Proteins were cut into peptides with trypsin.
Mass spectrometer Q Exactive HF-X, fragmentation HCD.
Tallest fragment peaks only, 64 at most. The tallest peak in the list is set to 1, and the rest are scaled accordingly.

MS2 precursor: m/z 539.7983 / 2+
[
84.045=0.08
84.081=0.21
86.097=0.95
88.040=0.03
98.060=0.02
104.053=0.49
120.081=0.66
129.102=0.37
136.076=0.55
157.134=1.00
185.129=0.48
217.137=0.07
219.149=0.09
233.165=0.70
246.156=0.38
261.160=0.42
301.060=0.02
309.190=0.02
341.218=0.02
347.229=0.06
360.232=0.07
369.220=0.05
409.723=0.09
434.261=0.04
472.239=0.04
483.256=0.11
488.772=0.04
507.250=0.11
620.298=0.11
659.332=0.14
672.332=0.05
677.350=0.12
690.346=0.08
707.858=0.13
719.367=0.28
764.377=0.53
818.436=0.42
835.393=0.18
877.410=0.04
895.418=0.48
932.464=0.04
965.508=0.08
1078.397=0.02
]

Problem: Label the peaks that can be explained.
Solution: 620.298 y_5, 719.367 y_6 +V, 818.436 y_7 +V, 409.723 y_7^2, 965.508 y_8 +F, 483.256 y_8^2, 261.160 b_2 +LF, 360.232 b_3 +V, 129.102 y_1-18, 233.165 a_2, 84.081 immonium K-17, 86.097 immonium L/I, 88.040 immonium D, 120.081 immonium F

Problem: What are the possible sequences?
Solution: LFVVDRSDK - 95%

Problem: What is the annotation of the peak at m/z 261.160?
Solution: m/z 261.160 corresponds to b_2, i.e. the first 2 residues (LF), charge 1+.

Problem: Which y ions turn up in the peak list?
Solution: y5, y6, y7 and y8.